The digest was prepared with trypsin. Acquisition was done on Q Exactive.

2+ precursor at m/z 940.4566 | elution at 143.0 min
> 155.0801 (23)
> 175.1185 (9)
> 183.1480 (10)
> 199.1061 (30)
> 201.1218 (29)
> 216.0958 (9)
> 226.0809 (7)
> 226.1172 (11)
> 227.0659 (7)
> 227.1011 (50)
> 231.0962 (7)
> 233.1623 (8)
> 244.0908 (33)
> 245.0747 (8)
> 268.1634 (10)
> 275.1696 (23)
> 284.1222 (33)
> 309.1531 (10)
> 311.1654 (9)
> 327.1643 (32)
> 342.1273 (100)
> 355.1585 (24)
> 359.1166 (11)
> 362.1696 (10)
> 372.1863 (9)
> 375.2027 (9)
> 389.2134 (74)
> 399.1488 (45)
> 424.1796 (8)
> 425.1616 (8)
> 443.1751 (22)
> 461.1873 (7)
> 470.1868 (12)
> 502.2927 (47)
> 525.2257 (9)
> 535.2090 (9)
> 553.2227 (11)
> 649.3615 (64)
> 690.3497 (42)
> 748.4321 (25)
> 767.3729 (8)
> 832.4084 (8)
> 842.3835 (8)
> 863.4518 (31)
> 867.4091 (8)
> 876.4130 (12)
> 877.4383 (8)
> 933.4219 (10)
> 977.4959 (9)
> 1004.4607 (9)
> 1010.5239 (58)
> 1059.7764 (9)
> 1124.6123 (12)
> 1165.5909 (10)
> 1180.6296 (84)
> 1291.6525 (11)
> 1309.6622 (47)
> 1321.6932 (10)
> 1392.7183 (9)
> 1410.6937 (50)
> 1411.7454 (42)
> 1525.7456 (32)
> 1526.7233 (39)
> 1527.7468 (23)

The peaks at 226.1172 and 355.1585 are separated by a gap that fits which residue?
The peaks are 129.0413 apart, matching glutamate (E) with residue mass 129.0426.

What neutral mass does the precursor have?
1878.899 Da = 2 × (m/z − 1.00728).

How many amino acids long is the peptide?
It has 18 residues.

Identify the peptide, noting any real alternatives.
1. AGPEDTEGLFDVFVNAAK [0.99]

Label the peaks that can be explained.
342.1273 is PED internal; 1180.6296 is y11; 649.3615 is y6; 1010.5239 is y9; 1410.6937 is y13; 1309.6622 is y12; 502.2927 is y5; 399.1488 is GPED internal; 284.1222 is GPE internal; 1525.7456 is y14; 327.1643 is a4; 863.4518 is y8; 201.1218 is y2-NH3; 748.4321 is y7; 355.1585 is b4; 443.1751 is PEDT internal; 470.1868 is b5; 876.4130 is y16++; 226.1172 is b3; 553.2227 is b6-H2O; 1291.6525 is y12-H2O; 362.1696 is FDV internal; 1392.7183 is y13-H2O; 867.4091 is y16-H2O++